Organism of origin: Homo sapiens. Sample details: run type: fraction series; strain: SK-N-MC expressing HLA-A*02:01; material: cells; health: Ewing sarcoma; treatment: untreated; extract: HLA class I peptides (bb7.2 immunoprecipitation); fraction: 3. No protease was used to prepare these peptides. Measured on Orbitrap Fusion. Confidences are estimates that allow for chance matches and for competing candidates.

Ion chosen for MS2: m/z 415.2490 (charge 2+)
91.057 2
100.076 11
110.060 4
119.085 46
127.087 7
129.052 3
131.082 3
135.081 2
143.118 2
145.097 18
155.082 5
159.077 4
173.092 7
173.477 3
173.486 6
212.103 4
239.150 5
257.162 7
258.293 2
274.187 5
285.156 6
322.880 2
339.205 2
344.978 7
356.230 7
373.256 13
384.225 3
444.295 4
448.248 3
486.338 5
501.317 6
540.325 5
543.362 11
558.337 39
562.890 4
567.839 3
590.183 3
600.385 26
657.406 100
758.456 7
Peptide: ATGGGIVRV (99%)
PTMs: none; Molecular formula: C35H64N12O11; Theoretical neutral mass: 828.4818 Da; Explained intensity: 59%; Bonds covered: 7 of 8; Neutral mass: 828.483 Da
Peak labels:
y2: 274.187
y3: 373.256
y4: 486.338
y5: 543.362
y6: 600.385
y7: 657.406
y8: 758.456
b2: 173.092
y1-18: 100.076
y2-17: 257.162
y3-17: 356.230
b2-18: 155.082
b3-18: 212.103
a2: 145.097
internal-TG-28: 131.082
internal-TG: 159.077
internal-GGGI: 285.156